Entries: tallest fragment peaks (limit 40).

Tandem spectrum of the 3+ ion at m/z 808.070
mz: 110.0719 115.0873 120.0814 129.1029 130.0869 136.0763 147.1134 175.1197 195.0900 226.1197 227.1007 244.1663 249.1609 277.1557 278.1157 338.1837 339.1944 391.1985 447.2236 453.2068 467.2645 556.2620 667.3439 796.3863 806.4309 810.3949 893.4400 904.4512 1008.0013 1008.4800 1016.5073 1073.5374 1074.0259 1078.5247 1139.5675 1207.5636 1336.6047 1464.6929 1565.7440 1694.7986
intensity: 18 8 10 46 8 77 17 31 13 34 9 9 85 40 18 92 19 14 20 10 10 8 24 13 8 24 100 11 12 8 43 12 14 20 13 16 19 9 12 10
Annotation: 175.1197 [y_1 +R] | 338.1837 [y_2 +Y] | 453.2068 [y_3 +D] | 667.3439 [y_5 +TL] | 796.3863 [y_6 +E] | 893.4400 [y_7 +P] | 447.2236 [y_7 2+] | 1078.5247 [y_9 +GQ] | 1207.5636 [y_10 +E] | 1336.6047 [y_11 +E] | 1464.6929 [y_12 +K] | 1565.7440 [y_13 +T] | 1016.5073 [y_17 2+] | 1073.5374 [y_18 2+ +N] | 277.1557 [b_2 +IY] | 391.1985 [b_3 +N] | 1008.0013 [y_17-NH3 2+] | 249.1609 [a_2] | 226.1197 [internal-PQ] | 278.1157 [internal-YN] | 467.2645 [internal-PQLQ] | 556.2620 [internal-PETLD] | 136.0763 [immonium Y]
Candidate: IYNPQLQTKEEGQPETLDYR - confident
Chemical formula: C106H164N28O37
Calculated mass: 2421.1812 Da
Explained intensity: 75%
Bond coverage: 13 of 19
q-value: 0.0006
Precursor neutral mass: 2421.188 Da

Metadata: Protease used: trypsin. Peptides were fragmented with HCD.